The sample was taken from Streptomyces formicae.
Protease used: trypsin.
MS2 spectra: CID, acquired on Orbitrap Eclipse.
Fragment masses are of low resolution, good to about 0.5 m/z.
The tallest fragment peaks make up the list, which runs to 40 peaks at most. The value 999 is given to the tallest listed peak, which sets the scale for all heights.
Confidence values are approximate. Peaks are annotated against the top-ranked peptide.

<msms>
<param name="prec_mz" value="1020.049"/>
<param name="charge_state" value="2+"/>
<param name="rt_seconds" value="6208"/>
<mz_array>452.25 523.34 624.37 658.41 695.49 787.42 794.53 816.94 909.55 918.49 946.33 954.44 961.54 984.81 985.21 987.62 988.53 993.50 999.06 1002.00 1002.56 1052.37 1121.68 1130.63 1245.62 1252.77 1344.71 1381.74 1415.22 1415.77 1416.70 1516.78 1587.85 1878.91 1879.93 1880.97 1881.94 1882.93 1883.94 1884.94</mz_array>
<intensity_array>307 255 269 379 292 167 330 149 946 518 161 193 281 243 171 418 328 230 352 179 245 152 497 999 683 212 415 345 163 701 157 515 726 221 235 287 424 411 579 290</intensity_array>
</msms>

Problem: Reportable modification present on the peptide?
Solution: Yes, it has a TMTpro tag on the N-terminus.

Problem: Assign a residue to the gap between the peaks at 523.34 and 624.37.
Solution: The peaks are 101.03 apart, matching threonine (T) with residue mass 101.05.

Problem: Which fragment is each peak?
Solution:
y_11: 1130.63
b_6: 909.55
y_16: 1587.85
y_14: 1415.77
y_12: 1245.62
y_9: 918.49
y_15: 1516.78
b_8: 1121.68
y_13: 1344.71
y_7: 658.41
b_10: 1381.74
b_5: 794.53
b_1: 452.25
b_4: 695.49
b_3: 624.37
b_2: 523.34
b_9: 1252.77
y_8: 787.42
y_14 isotope: 1416.70

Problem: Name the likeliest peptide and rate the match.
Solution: [+304.2071]-FATAVDLVMEANAIGGR
How sure: 0.99